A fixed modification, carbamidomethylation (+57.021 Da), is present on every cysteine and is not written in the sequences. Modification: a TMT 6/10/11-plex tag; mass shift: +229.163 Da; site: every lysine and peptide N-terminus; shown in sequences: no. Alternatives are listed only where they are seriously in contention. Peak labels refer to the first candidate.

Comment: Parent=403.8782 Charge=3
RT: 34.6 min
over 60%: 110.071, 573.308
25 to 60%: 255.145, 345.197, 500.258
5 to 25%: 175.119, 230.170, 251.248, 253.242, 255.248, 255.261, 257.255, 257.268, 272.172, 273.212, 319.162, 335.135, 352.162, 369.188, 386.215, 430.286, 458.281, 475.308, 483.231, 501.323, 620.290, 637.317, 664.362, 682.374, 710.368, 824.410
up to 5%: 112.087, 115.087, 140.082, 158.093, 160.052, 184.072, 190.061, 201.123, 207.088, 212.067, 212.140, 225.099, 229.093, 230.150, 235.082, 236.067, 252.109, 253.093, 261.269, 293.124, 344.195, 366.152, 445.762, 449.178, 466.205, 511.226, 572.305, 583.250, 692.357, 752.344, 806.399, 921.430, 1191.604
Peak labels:
imm H: 110.07
imm R-NH3: 112.09
y1-NH3: 158.09
y1: 175.12
internal DH-CO: 225.10
internal NN: 229.09
tag ion: 230.17
internal HN: 252.11
internal DH: 253.09
y2-NH3: 255.15
y2: 272.17
y5++: 319.16
b1: 345.20
internal HNN: 366.15
y3-NH3: 369.19
y3: 386.22
a2: 430.29
b2: 458.28
y4-NH3: 483.23
y4: 500.26
b3: 573.31
y5-NH3: 620.29
y5: 637.32
a4: 682.37
b4-H2O: 692.36
b4: 710.37
y6: 752.34
b5-H2O: 806.40
b5: 824.41
b6-NH3: 921.43
Top hit: DLDHNNPR, probability 99%
Modified residues: only the fixed ones
Molecular formula: C47[13C]4H81N16[15N]O17
Precursor error: +2.2 ppm
Taxon: Cyprinodon variegatus
Neutral mass: 1208.613 Da
Order taken from the database: none

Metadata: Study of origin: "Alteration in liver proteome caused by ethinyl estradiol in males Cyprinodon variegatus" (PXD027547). Biological source: Cyprinodon variegatus. Proteolytic enzyme: trypsin. Instrument | LTQ Orbitrap Elite.